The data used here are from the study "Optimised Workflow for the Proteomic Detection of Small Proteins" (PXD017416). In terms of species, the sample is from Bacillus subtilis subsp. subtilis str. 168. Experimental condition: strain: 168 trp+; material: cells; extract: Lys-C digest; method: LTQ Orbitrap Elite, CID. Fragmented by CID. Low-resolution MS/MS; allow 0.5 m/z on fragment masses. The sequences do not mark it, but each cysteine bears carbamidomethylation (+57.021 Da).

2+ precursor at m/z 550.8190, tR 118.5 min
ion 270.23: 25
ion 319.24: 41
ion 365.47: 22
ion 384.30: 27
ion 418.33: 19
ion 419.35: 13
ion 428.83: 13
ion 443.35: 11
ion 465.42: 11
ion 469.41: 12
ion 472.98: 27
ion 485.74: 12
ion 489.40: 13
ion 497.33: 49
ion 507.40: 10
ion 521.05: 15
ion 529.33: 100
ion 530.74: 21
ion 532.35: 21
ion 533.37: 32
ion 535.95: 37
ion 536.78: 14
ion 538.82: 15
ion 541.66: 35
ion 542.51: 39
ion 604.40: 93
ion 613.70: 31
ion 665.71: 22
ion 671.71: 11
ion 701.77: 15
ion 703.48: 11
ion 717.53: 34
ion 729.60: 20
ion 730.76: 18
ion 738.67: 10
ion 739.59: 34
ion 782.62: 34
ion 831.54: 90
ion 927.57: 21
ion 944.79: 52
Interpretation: [Carbamyl]-LINIDAVTAK
Estimated confidence: 0.85
Modifications: carbamylation on the N-terminus
Elemental formula: C48H85N13O16
Theoretical neutral mass: 1099.6237 Da
Error: -0.3 ppm
Intensity explained: 51%
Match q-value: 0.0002
Protein: Melibiose/raffinose/stachyose-binding protein MelE (melE, O34335)
Organism: Bacillus subtilis
Observed mass: 1099.623 Da
Assignments: 270.23 b2; 319.24 y3; 384.30 b3; 418.33 y4; 469.41 a4; 472.98 y9++; 489.40 y5; 497.33 b4; 541.66 p-H2O++; 604.40 y6; 717.53 y7; 782.62 b7; 831.54 y8; 927.57 y9-NH3; 944.79 y9